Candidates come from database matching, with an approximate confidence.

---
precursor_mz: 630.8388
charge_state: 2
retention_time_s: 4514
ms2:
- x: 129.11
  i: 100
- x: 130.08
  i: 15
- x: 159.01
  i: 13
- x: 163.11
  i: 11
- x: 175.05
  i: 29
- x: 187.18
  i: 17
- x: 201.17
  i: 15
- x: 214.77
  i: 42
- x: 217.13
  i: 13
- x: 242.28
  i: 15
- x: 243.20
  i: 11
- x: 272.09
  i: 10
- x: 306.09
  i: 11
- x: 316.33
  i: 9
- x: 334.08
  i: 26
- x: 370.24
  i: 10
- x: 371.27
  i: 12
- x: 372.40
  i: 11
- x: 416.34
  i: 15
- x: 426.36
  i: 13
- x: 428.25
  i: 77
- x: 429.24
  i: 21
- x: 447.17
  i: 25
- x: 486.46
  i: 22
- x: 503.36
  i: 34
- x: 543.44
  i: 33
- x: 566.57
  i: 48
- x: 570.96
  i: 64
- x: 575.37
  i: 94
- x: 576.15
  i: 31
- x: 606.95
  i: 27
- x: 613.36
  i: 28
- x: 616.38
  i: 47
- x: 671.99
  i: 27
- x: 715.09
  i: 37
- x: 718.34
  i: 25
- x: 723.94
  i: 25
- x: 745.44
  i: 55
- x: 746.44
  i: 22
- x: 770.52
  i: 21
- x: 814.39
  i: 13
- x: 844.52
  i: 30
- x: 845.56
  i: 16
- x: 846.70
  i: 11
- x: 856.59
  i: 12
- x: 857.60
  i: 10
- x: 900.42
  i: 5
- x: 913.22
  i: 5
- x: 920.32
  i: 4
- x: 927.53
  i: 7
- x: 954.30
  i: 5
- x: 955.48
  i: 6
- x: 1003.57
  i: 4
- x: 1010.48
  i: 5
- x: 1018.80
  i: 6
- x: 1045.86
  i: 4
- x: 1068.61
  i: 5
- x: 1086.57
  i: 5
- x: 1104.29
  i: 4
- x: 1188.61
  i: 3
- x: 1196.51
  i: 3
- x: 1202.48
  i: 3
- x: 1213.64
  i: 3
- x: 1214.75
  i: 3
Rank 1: [Acetyl]-SGFLASLDPRR
Certainty: 99%
Modifications: acetylation on the N-terminus; Theoretical neutral mass: 1259.6622 Da; Share of listed intensity explained: 25%; Backbone bonds with an ion: 7 of 10; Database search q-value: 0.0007
Identified fragments:
175.05 y1
428.25 y3
543.44 y4
814.39 y7
927.53 y8
566.57 y10++
187.18 b2
334.08 b3
447.17 b4
718.34 b7
1086.57 b10
1068.61 b10-H2O
159.01 a2
306.09 a3

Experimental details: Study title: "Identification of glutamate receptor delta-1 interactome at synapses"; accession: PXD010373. Origin (species): Mus musculus. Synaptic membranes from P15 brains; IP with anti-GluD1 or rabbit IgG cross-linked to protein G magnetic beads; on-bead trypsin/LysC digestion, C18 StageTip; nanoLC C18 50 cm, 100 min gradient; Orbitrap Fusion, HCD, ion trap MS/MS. Experimental condition: strain: Swiss; material: brain synaptic membrane fraction; time: postnatal day 15; extract: immunoprecipitation, on-bead tryptic digest. The digest was prepared with trypsin. Precursors were fragmented using HCD; instrument: Orbitrap Fusion Lumos. Expect fragment mass errors of up to 0.5 m/z.